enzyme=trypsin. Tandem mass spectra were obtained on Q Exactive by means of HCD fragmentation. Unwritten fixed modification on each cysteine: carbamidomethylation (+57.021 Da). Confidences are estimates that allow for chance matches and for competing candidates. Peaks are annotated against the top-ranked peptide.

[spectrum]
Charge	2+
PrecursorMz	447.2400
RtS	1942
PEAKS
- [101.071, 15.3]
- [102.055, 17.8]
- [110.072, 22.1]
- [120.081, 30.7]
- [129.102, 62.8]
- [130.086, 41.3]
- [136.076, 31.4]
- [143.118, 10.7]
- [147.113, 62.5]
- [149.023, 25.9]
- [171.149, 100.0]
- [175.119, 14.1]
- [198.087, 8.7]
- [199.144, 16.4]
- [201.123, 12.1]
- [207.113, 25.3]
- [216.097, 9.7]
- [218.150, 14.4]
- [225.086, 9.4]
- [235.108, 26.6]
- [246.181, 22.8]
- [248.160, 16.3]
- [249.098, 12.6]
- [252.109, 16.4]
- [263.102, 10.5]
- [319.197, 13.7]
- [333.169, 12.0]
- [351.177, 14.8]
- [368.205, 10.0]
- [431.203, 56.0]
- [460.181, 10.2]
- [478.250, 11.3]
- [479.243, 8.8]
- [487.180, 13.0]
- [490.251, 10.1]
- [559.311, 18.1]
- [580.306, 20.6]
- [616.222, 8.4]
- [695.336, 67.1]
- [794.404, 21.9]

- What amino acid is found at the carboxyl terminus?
  It is lysine (K).

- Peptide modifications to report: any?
  None.

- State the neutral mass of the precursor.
  892.465 Da, obtained as 2 × (m/z − 1.00728).

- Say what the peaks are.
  {"F immonium": 120.081, "y1-H2O+": 129.102, "y1-NH3+": 130.086, "y1+": 147.113, "a2+": 171.149, "int(NT-H2O)": 198.087, "b2+": 199.144, "y2-NH3+": 201.123, "int(NT)": 216.097, "y2+": 218.150, "int(DF-CO)": 235.108, "int(DF)": 263.102, "y3+": 319.197, "y5+": 580.306, "y6+": 695.336, "y7+": 794.404}

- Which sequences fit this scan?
  VVDFNTAK [high, 99%]

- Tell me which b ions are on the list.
  b2.

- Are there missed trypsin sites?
  No site was missed.